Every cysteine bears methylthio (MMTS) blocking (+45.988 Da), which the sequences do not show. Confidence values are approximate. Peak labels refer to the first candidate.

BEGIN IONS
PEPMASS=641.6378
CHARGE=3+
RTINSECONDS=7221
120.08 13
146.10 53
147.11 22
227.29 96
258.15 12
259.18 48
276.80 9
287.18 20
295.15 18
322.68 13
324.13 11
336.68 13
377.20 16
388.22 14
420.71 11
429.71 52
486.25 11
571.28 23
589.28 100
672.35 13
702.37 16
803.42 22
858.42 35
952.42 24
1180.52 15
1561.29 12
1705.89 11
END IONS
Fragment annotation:
* 147.11 = y1
* 377.20 = y3
* 589.28 = y5
* 295.15 = y5^2+
* 702.37 = y6
* 803.42 = y7
* 952.42 = y8
* 1180.52 = y10
* 287.18 = b2
* 388.22 = b3
* 672.35 = b5
* 336.68 = b5^2+
* 858.42 = b7
* 429.71 = b7^2+
* 486.25 = b8^2+
* 258.15 = y2-H2O
* 571.28 = y5-H2O
* 420.71 = b7-H2O^2+
* 259.18 = a2
* 324.13 = int. HAD
* 120.08 = immonium F
Proposed sequence: (+26)-LFTFHADICTLPDTEK (highly likely)
Theoretical neutral mass: 1921.8954 Da | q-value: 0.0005 | From protein: Albumin (ALB, P02769) | Residues: 529-544 | Species: Bos taurus | Order taken from the database: L1-F2, F4-H5, P12-D13, T14-E15

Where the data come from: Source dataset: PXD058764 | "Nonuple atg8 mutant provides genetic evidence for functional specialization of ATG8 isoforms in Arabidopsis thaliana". Derived from Arabidopsis thaliana. Sample details: strain: Col-0; material: seedlings, 7-day-old; extract: streptavidin pull-down of biotinylated proteins, on-bead trypsin digest. Proteins were digested with trypsin. Which instrument and fragmentation? Orbitrap Exploris 480 and HCD.